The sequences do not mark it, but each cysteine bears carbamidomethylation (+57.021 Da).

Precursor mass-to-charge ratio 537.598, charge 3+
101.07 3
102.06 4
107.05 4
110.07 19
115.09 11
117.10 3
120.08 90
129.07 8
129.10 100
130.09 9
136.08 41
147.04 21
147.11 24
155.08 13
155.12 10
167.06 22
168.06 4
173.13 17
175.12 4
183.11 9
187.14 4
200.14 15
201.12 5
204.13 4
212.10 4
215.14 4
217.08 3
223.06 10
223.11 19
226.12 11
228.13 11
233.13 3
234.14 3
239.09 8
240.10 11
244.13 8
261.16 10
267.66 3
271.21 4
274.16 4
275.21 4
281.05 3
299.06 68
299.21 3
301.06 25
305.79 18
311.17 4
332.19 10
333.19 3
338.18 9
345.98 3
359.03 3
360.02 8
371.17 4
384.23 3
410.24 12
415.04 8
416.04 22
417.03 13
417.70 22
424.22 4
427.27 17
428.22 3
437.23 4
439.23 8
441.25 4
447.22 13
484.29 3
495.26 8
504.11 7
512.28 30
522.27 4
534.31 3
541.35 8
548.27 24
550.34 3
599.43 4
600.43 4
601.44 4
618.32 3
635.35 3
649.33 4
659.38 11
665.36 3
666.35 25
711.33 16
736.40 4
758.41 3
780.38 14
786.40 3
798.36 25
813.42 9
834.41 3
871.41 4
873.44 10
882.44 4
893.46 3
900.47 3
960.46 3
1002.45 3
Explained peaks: y1 147.11, y2 261.16, y3 332.19, y4 447.22, y5 548.27, y6 711.33, y7 798.36, y9 1002.45, b1 155.12, b4 441.25, b5 512.28, b7 666.35, b8 813.42, b9 900.47, y1-18 129.10, y1-17 130.09, y2-17 244.13, b4-17 424.22, b5-17 495.26, b7-17 649.33, b9-18 882.44, a5 484.29, internal APG 226.12, immonium Q 101.07, immonium F 120.08, immonium Y 136.08
Call: [+26.0157]-KTGQAPGFSYTDANK, moderate
Precursor neutral mass: 1609.772 Da

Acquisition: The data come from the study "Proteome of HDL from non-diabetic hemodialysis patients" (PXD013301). The sample comes from Homo sapiens. Sample details: material: HDL from plasma; clinical group: hemodialysis, non-diabetic. Protease used: trypsin. Spectra from Q Exactive.